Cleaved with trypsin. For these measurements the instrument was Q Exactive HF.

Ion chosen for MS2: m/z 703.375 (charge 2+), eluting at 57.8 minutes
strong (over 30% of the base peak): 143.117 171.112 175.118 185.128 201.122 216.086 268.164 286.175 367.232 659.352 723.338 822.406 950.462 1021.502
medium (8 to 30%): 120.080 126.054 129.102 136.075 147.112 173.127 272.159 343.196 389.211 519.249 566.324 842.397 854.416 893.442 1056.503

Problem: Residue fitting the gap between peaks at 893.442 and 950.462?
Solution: Observed 57.020, residue mass 57.021, matched to glycine (G).

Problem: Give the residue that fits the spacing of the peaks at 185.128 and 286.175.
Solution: The match is threonine (T): gap 101.047, residue mass 101.048.

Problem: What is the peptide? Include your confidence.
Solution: LATVAGAVGGGYAGNK - 99%

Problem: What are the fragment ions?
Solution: 129.102 y1-H2O, 136.075 immonium Y, 143.117 int. VA-CO, 147.112 y1, 171.112 int. VA, 173.127 int. TV-CO, 185.128 b2, 201.122 int. TV, 268.164 b3-H2O, 272.159 int. ATV, 286.175 b3, 343.196 int. ATVA, 367.232 b4-H2O, 389.211 y4, 566.324 b7-H2O, 723.338 y8, 822.406 y9, 893.442 y10, 950.462 y11, 1021.502 y12

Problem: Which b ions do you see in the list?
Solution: b2 and b3.

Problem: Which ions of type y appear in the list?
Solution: y1, y4, y8, y9, y10, y11 and y12.

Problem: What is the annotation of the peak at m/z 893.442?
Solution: The peak at m/z 893.442 belongs to y10, i.e. the last 10 residues (AVGGGYAGNK), charge 1+.

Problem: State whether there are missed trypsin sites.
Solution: No site was missed.